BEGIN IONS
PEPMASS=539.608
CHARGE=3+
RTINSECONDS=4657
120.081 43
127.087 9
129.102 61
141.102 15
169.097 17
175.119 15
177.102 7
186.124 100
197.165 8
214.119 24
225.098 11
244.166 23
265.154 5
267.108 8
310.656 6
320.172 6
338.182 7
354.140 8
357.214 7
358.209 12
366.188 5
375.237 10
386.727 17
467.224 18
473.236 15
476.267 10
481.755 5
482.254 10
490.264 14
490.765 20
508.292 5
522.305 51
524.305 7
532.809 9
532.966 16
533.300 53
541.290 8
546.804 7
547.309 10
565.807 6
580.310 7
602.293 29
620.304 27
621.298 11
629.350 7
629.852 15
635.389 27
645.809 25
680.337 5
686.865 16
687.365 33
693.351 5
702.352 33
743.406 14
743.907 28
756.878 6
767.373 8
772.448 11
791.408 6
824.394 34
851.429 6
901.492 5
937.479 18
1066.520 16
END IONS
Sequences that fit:
#1 NVISHEIGFFDNPK 99%
Molecular formula: C74H109N19O22
Calculated monoisotopic mass: 1615.7995 Da
Bond coverage: 11 of 13
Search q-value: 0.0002
From protein: ABC-type xenobiotic transporter (WBGene00106742, A0A2A6CB55)
Location: 839-852
Measured neutral mass: 1615.802 Da
Peak labels: 244.166 -> y2, 358.209 -> y3, 473.236 -> y4, 620.304 -> y5, 310.656 -> y5 2+, 767.373 -> y6, 824.394 -> y7, 937.479 -> y8, 1066.520 -> y9, 602.293 -> y10 2+, 645.809 -> y11 2+, 702.352 -> y12 2+, 214.119 -> b2, 680.337 -> b6, 129.102 -> y1-H2O, 693.351 -> y12-H2O 2+, 621.298 -> b11-H2O 2+, 186.124 -> a2, 225.098 -> int. SH, 267.108 -> int. HE, 320.172 -> int. ISH-H2O, 338.182 -> int. ISH, 354.140 -> int. SHE, 467.224 -> int. ISHE, 120.081 -> immonium F
Probable co-eluting peptide: KLDKDLEHIFSLR [z=3] - 175.119 -> y1, 357.214 -> b3, 375.237 -> y3, 522.305 -> y4, 635.389 -> y5, 772.448 -> y6, 901.492 -> y7

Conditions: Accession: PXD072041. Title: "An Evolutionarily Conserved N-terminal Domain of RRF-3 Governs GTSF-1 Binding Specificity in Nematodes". Organisms in this study: Caenorhabditis briggsae and Pristionchus pacificus. Sample details: material: whole animals (gravid adults); genotype: wild type; treatment: IgG control (rabbit IgG); time: adult; extract: immunoprecipitation. The proteins underwent trypsin digestion. Instrument: Q Exactive Plus (fragmentation by HCD).